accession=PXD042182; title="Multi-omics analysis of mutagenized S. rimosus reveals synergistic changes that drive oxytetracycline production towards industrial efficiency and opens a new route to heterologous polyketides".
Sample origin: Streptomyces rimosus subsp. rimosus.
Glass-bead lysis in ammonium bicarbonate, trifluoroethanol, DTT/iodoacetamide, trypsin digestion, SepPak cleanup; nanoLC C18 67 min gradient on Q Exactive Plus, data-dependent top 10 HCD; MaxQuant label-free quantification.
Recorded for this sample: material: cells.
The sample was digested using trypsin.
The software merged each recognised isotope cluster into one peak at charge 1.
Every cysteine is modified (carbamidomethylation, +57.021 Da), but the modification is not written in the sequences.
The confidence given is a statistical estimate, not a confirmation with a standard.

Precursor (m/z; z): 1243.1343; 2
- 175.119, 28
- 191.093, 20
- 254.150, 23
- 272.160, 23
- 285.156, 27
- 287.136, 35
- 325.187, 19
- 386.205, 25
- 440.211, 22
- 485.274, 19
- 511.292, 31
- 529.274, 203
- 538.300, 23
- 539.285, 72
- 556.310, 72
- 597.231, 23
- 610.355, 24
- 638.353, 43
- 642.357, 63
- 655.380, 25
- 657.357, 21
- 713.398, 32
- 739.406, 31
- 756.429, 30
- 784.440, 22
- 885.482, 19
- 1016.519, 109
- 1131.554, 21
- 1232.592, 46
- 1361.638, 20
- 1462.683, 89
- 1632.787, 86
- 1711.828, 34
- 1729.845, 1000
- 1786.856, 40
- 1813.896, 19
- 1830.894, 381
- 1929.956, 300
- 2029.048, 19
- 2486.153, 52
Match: GITANVVTPGLTETDMTAALPQER (99%)
PTMs: none
Calculated monoisotopic mass: 2484.2530 Da
Precursor mass error: +0.4 ppm
Matched intensity: 92%
Protein's organism: Streptomyces rimosus
Measured neutral mass: 2484.254 Da
Order not fixed by the main ion series: G1-T3, A4-N5, G10-L11, P21-E23
Fragment annotation: y1 175.119, b3-H2O 254.150, b3 272.160, int. ANV 285.156, y2-NH3 287.136, b4-H2O 325.187, int. TANV 386.205, b5-NH3 440.211, y4 529.274, b6-H2O 538.300, b6-NH3 539.285, b6 556.310, b7-NH3 638.353, y5 642.357, b7 655.380, y6 713.398, b8-NH3 739.406, b8 756.429, y7 784.440, y8 885.482, y9 1016.519, y10 1131.554, y11 1232.592, y12 1361.638, y13 1462.683, y15 1632.787, y16-H2O 1711.828, y16 1729.845, y17 1830.894, y18 1929.956, y19 2029.048